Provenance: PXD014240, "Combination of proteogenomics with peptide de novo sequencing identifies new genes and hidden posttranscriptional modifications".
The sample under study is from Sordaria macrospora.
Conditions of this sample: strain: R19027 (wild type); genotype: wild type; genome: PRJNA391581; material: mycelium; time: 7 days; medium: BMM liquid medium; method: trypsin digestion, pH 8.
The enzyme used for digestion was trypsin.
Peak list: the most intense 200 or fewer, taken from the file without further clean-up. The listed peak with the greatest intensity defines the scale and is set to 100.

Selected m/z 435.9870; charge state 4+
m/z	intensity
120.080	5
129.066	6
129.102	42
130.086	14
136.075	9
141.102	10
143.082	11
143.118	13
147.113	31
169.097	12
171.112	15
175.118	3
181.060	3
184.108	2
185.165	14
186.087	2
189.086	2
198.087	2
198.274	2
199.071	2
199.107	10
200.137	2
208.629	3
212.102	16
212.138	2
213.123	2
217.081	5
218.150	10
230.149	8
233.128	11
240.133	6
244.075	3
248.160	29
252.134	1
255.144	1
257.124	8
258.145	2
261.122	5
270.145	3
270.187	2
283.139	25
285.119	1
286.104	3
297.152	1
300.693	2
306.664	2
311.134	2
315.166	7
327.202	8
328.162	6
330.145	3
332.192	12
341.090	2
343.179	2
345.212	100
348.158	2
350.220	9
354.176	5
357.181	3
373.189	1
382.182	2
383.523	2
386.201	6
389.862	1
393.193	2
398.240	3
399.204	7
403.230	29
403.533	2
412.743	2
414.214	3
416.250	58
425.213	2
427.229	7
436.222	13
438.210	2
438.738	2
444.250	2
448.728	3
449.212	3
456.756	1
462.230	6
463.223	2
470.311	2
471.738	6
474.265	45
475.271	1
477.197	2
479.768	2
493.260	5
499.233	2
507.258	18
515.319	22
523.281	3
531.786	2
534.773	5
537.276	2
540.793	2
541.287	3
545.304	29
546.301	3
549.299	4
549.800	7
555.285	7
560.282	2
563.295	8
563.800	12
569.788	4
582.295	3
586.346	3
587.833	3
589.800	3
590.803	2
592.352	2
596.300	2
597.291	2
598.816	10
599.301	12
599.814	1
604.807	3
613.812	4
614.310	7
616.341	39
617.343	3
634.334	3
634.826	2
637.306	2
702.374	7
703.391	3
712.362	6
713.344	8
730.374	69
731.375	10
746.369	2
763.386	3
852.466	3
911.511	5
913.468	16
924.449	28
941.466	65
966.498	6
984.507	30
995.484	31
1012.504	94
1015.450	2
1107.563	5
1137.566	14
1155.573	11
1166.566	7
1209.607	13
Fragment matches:
147.113,y1 +K
248.160,y2 +T
345.212,y3 +P
416.250,y4 +A
208.629,y4^2
515.319,y5 +V
586.346,y6 +A
350.220,b3 +IVH
592.352,b5 +KN
852.466,b7 +PY
534.773,b9^2 +SE
1155.573,b10 +S
613.812,b11^2 +A
129.102,y1-H2O
130.086,y1-NH3
230.149,y2-H2O
327.202,y3-H2O
398.240,y4-H2O
1137.566,b10-H2O
604.807,b11-H2O^2
185.165,a2
240.133,int SAV-H2O
252.134,int APT-H2O
258.145,int SAV
270.145,int APT
330.145,int PYS-H2O
348.158,int PYS
477.197,int PYSE
136.075,Imm-Y
Putative peptide: IVHKNPYSESAVAPTK
Certainty: 0.99
Next best: nothing close
Mods: none
Chemical formula: C78H125N21O24
Error: -1.0 ppm
Matched intensity: 29%
Bond coverage: 10 of 15
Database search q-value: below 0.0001
Precursor neutral mass: 1739.919 Da
Residues whose order the peaks leave open: I1-H3, K4-N5, P6-Y7, S8-E9
Likely interfering peptide: QNRPPHPNAIAAAANAK [z=4] - y2 218.150, y3 332.192, y4 403.230, y5 474.265, y6 545.304, y7 616.341, b6 730.374, b8 941.466, b9 1012.504